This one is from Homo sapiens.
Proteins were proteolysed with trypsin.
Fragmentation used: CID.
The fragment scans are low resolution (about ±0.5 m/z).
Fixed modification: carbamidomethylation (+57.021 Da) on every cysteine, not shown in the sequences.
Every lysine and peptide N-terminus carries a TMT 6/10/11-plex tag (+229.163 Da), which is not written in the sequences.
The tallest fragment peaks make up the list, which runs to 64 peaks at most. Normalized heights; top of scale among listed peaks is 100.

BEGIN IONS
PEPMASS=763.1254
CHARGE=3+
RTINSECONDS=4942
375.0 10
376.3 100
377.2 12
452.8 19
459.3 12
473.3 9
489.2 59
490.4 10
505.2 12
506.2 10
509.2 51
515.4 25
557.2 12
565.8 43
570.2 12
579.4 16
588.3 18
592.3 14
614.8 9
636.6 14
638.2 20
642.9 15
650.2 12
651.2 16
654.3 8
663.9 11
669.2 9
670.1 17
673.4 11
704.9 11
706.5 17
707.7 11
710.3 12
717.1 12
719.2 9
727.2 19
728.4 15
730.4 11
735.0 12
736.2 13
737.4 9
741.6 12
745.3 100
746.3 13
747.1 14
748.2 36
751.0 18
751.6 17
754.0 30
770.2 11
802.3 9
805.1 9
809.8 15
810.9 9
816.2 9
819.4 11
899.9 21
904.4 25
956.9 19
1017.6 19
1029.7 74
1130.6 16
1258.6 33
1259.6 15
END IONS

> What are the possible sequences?
1. TQAFQVLLQPLACVLK (almost certain)

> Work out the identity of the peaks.
376.3 = y_1 | 377.2 = y_1 13C | 459.3 = b_2 | 489.2 = y_2 | 490.4 = y_2 13C | 509.2 = b_7++ | 515.4 = y_7++ | 565.8 = b_8++ | 579.4 = y_8++ | 588.3 = y_3 | 730.4 = y_4-H2O | 735.0 = b_11++ | 748.2 = y_4 | 802.3 = y_5-NH3 | 819.4 = y_5 | 899.9 = b_14++ | 904.4 = b_6 | 1017.6 = b_7 | 1029.7 = y_7 | 1130.6 = b_8 | 1258.6 = b_9 | 1259.6 = b_9 13C

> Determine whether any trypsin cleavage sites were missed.
There are none.

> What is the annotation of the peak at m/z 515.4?
That's y_7++ at m/z 515.4, in other words the last 7 residues (PLACVLK), charge 2+.

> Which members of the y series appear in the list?
y1, y2, y3, y4, y5, y7 and y8.

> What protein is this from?
Integrator complex assembly factor BRAT1 (BRAT1, Q6PJG6), residues 314 to 329.